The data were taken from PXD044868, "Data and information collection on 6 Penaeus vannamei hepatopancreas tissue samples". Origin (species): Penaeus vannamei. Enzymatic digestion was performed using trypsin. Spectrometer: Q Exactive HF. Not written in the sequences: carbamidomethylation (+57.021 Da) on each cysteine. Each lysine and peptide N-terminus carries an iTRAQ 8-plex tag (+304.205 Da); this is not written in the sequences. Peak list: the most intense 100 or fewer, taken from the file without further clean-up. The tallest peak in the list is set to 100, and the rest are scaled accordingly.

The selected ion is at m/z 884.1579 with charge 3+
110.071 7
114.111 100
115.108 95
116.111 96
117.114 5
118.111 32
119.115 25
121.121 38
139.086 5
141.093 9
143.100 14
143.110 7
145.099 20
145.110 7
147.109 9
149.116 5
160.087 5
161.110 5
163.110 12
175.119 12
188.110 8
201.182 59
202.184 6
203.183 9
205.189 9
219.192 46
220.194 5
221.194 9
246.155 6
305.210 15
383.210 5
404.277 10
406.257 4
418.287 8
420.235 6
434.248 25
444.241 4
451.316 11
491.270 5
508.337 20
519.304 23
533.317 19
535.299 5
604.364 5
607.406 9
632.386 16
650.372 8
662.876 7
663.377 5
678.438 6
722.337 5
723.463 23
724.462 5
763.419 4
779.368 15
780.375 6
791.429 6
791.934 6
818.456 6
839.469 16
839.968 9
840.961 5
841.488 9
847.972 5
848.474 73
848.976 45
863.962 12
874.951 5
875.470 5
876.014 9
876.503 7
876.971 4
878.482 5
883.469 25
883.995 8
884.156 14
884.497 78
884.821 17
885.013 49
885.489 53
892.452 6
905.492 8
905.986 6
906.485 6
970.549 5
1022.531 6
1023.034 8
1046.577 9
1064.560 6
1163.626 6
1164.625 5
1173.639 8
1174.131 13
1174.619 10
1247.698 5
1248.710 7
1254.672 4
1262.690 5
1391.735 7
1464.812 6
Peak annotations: 114.111 [tag reporter]; 115.108 [tag reporter]; 116.111 [tag reporter]; 117.114 [tag reporter]; 118.111 [tag reporter]; 119.115 [tag reporter]; 121.121 [tag reporter]; 246.155 [y2-NH3++]; 305.210 [cleaved tag]; 406.257 [b1+]; 451.316 [y1+]; 508.337 [y2+]; 535.299 [b2+]; 607.406 [y3+]; 662.876 [b6++]; 663.377 [b6++ isotope]; 678.438 [y4+]; 779.368 [b4+]; 780.375 [b4+ isotope]; 791.429 [b9++]; 791.934 [b9++ isotope]; 878.482 [prec-NH3+++]; 884.156 [prec+++]; 892.452 [b5+]; 905.492 [b11++]; 905.986 [b11++ isotope]; 906.485 [b11++ 2nd isotope]; 970.549 [y6+]; 1022.531 [b13++]; 1023.034 [b13++ isotope]
Plausible peptides:
#1 TEEDLKAEGVEYAVGK - 90%
Mods: only the fixed ones
Elemental formula: C96[13C]21H192N27[15N]3O38
Precursor error: -4.2 ppm
Share of listed intensity explained: 37%
Bond coverage: 12 of 15
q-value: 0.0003
Protein: Dihydrolipoyl dehydrogenase, mitochondrial (C7M84_017415, A0A423SKE5)
Protein positions: 282-297
Residues whose order the peaks leave open: E3-D4, A7-G9